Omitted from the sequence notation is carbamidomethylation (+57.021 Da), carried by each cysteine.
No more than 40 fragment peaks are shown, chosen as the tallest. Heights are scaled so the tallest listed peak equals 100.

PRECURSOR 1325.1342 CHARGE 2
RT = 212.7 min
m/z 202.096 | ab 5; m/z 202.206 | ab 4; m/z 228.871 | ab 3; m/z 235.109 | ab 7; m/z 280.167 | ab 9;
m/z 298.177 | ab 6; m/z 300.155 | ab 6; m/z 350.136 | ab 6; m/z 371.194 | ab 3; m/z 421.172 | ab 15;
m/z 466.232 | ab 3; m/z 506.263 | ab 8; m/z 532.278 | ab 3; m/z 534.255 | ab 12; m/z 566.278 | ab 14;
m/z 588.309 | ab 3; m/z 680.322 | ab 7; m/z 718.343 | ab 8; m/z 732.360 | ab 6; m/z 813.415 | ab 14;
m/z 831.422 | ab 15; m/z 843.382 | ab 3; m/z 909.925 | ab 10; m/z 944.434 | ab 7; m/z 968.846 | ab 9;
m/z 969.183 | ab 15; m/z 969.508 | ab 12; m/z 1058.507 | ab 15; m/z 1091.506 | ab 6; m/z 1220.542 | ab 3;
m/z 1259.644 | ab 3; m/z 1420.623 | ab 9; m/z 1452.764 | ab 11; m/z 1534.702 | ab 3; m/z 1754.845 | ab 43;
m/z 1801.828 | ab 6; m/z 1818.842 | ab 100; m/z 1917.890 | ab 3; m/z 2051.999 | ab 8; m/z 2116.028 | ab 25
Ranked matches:
* YAIGEPTVPSTLAEEFTYNPFM(+15.99)R (firm)
Calculated mass: 2648.2469 Da | Error: +2.6 ppm | Backbone bonds with an ion: 11 of 22 | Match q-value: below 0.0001 | Order not shown by the fragments: Y1-A2, I3-E5, P6-T7, P9-L12, A13-E14, P20-R23
Identified fragments:
mz,ion
235.109,b2
280.167,int(PTV-H2O)
298.177,int(PTV)
300.155,int(IGE)
371.194,int(AIGE)
506.263,a5
534.255,b5
566.278,y4
680.322,y5
732.360,b7
813.415,b8-H2O
831.422,b8
843.382,y6
909.925,y15^2
944.434,y7
1058.507,y18^2
1091.506,y8
1220.542,y9
1420.623,y11
1754.845,y15-CH4SO
1801.828,y15-NH3
1818.842,y15
1917.890,y16
2116.028,y18

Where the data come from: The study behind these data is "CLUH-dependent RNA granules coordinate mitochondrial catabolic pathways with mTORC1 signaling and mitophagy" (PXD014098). This sample is of Mus musculus origin. Cleavage enzyme: trypsin. Instrument: Q Exactive, HCD.